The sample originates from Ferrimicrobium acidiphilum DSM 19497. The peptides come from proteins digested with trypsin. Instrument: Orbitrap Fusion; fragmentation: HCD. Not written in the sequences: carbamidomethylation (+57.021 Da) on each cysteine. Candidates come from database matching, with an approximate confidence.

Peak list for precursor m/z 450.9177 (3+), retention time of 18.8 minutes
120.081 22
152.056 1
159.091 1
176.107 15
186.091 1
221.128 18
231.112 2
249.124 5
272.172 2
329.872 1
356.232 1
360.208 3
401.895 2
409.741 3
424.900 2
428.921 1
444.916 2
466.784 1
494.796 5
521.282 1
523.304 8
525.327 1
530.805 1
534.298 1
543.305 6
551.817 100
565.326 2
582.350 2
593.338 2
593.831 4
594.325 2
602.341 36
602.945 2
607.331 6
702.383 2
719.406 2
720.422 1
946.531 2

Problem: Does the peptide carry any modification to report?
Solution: None.

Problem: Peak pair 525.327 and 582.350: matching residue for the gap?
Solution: They sit 57.023 apart, and that matches glycine (G) (residue mass 57.021).

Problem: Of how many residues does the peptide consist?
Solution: The peptide has 13 residues.

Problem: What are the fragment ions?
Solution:
272.17,y2 +PR
525.33,y4 +PR
582.35,y5 +G
719.41,y6 +H
360.21,y6^2
409.74,y7^2 +V
494.80,y9^2 +GI
523.30,y10^2 +G
551.82,y11^2 +G
602.34,y12^2 +T
401.90,y12^3
249.12,b2 +FT
565.33,y5-17
702.38,y6-17
543.31,y11-17^2
593.34,y12-18^2
593.83,y12-17^2
231.11,b2-18
221.13,a2
444.92,precursor-18^3
120.08,imm(F)

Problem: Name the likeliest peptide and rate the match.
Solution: FTGGGIVHGPRPR [99%]